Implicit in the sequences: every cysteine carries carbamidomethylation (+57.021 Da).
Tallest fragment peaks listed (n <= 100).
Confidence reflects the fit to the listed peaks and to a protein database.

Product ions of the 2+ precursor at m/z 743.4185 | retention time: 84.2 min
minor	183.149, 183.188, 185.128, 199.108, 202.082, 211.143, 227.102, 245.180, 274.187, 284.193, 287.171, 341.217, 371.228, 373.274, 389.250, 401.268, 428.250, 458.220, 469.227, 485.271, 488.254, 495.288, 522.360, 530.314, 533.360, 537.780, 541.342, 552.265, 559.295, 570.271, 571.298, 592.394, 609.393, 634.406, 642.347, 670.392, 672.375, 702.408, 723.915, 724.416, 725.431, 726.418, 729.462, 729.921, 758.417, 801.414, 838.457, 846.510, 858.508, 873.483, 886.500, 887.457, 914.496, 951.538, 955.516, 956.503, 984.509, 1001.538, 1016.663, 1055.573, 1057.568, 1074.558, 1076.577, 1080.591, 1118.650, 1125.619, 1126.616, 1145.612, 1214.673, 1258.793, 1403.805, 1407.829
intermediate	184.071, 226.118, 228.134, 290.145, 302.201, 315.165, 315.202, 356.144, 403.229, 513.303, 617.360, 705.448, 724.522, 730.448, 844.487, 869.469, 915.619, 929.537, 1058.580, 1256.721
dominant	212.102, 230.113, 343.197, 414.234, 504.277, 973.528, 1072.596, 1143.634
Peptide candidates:
1. [Carbamyl]-SVLAVENLLTLDR, confident
PTMs: carbamylation on the N-terminus; Share of listed intensity explained: 63%; Backbone bonds with an ion: 10 of 12; Organism: Homo sapiens; Precursor neutral mass: 1484.822 Da; Stretches of unproven order: S1-V2, D12-R13
Assignments:
- int. LA, 185.128
- b2-H2O, 212.102
- int. NL, 228.134
- b2, 230.113
- y2, 290.145
- a3, 315.202
- int. NLL, 341.217
- b3, 343.197
- y3, 403.229
- b4, 414.234
- b5-H2O, 495.288
- y4, 504.277
- b5, 513.303
- y5, 617.360
- b6, 642.347
- y6, 730.448
- y7, 844.487
- b8, 869.469
- y8-H2O, 955.516
- y8-NH3, 956.503
- y8, 973.528
- y9-NH3, 1055.573
- y9, 1072.596
- y10-H2O, 1125.619
- y10-NH3, 1126.616
- y10, 1143.634
- y11, 1256.721

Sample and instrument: Taxonomy: Homo sapiens. Sample details: strain: BT-474; material: cultured breast cancer cells; extract: full proteome, hydrophilic strong anion exchange fractionation; fraction: 9. The proteins were cleaved with trypsin. Which fragmentation method? HCD.